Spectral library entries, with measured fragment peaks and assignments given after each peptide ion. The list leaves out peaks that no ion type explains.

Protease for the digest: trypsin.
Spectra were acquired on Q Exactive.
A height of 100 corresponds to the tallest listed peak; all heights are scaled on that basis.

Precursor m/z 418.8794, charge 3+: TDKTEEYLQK
* {101.072, 18} = imm. Q
* {102.056, 20} = imm. E
* {129.102, 100} = y1-H2O+
* {130.087, 22} = y1-NH3+
* {136.076, 78} = imm. Y
* {147.113, 25} = y1+
* {189.087, 4} = a2+
* {199.072, 3} = b2-H2O+
* {257.161, 19} = y2-H2O+
* {258.144, 38} = y2-NH3+
* {275.172, 18} = y2+
* {327.166, 4} = b3-H2O+
* {345.176, 5} = b3+
* {360.140, 9} = TEE internal
* {388.255, 13} = y3+
* {428.214, 3} = b4-H2O+
* {446.225, 5} = b4+
* {551.317, 14} = y4+
* {557.255, 4} = b5-H2O+
* {680.357, 3} = y5+
* {892.444, 4} = y7-H2O+
* {910.451, 4} = y7+
How sure: 99%